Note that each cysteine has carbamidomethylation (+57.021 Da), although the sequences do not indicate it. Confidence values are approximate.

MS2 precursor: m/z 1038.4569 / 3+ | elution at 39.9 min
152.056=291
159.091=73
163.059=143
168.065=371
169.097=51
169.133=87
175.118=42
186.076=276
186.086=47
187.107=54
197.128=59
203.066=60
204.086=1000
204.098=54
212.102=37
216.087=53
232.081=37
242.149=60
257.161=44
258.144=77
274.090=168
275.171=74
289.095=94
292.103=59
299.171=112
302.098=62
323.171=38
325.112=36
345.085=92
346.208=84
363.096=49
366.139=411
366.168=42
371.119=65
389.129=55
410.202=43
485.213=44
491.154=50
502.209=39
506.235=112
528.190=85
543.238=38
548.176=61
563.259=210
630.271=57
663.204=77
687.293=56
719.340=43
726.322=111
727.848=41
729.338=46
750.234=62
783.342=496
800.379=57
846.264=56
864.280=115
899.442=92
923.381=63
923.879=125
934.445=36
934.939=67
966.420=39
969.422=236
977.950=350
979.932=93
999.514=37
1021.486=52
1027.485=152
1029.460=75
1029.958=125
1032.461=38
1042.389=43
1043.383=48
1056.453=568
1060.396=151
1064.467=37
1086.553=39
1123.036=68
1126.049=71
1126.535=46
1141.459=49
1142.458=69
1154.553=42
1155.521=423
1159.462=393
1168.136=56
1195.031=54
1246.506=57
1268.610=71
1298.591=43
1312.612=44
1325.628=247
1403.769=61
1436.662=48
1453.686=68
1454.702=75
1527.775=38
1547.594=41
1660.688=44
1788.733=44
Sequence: DSCQGDSGGPVVSN[Deamidated]GELQGIVSWGYGCAQK, probability 90%
Modifications: deamidation on N14
Formula: C129H197N37O49S2
Calculated monoisotopic mass: 3112.3502 Da
Mass error: -0.4 ppm
Explained intensity: 54%
Bonds covered: 23 of 29
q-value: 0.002
Annotated peaks:
275.171 → y2
346.208 → y3
506.235 → y4
563.259 → y5
726.322 → y6
783.342 → y7
969.422 → y8
485.213 → y8++
1056.453 → y9
1155.521 → y10
1268.610 → y11
1325.628 → y12
1453.686 → y13
977.950 → y18++
1027.485 → y19++
203.066 → b2
363.096 → b3
491.154 → b4
548.176 → b5
663.204 → b6
750.234 → b7
864.280 → b9
1060.396 → b11
1159.462 → b12
1246.506 → b13
1547.594 → b16
1660.688 → b17
1788.733 → b18
257.161 → y2-H2O
258.144 → y2-NH3
1436.662 → y13-NH3
345.085 → b3-H2O
846.264 → b9-H2O
1042.389 → b11-H2O
1141.459 → b12-H2O
1032.461 → p-H2O+++
169.097 → internal VS-H2O
169.133 → internal PV-CO
186.086 → internal QG
187.107 → internal VS
197.128 → internal PV
212.102 → internal GGP
242.149 → internal LQ
289.095 → internal CQ
299.171 → internal LQG
302.098 → internal N[Deamidated]GE
389.129 → internal SN[Deamidated]GE
159.091 → imm(W)
1142.458 → b12-H2O 13C
1454.702 → y13 13C

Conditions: Proteins were proteolysed with trypsin. Fragmentation used: HCD.